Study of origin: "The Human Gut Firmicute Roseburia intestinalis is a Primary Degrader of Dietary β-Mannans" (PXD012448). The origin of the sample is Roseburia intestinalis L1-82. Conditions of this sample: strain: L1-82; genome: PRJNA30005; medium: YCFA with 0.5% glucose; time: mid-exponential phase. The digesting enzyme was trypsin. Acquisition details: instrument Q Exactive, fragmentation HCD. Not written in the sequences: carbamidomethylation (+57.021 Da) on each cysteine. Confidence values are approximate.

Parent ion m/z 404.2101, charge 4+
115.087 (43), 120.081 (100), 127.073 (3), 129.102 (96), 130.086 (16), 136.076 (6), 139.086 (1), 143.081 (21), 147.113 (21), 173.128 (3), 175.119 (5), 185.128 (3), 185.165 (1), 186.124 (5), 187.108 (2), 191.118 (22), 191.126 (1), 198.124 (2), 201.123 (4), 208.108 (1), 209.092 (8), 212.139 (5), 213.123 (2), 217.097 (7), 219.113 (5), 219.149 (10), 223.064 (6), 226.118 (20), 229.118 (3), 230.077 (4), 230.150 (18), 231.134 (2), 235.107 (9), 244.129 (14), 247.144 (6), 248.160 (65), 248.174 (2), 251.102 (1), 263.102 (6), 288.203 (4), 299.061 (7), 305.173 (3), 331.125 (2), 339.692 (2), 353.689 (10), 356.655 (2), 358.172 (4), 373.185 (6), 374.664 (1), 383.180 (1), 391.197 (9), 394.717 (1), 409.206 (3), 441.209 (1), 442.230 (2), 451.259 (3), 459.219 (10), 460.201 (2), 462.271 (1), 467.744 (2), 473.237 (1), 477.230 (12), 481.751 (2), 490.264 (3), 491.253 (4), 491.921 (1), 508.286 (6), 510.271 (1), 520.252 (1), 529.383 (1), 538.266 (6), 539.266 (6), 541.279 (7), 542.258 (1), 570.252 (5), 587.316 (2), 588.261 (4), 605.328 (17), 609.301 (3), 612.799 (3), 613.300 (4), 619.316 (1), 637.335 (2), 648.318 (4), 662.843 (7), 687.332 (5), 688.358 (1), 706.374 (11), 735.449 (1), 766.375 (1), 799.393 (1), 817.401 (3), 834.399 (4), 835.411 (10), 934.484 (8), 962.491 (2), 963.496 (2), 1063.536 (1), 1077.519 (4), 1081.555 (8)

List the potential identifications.
#1 AAFDKFVETKNDTK, 99%

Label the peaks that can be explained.
120.081 -> Imm-F, 129.102 -> y1-H2O, 248.160 -> y2, 115.087 -> a2, 191.118 -> internal AF-CO, 147.113 -> y1, 143.081 -> b2, 230.150 -> y2-H2O, 605.328 -> y5, 130.086 -> y1-NH3, 244.129 -> internal DK, 477.230 -> y4, 706.374 -> y6, 835.411 -> y7, 353.689 -> y6^2, 459.219 -> y4-H2O, 219.149 -> internal FV-CO, 391.197 -> internal FDK, 235.107 -> internal FD-CO, 934.484 -> y8, 1081.555 -> y9, 541.279 -> y9^2, 662.843 -> y11^2, 247.144 -> internal FV, 263.102 -> internal FD, 538.266 -> internal FDKF, 219.113 -> internal AF, 201.123 -> internal VE-CO, 230.077 -> internal ND, 491.253 -> y12^3, 358.172 -> internal KND, 817.401 -> y7-H2O, 409.206 -> y7-H2O^2, 490.264 -> internal DKFV, 229.118 -> internal VE, 442.230 -> y11^3, 331.125 -> internal NDT, 231.134 -> y2-NH3, 460.201 -> y4-NH3, 587.316 -> y5-H2O, 467.744 -> y8^2, 1063.536 -> y9-H2O, 473.237 -> internal ETKN, 688.358 -> y6-H2O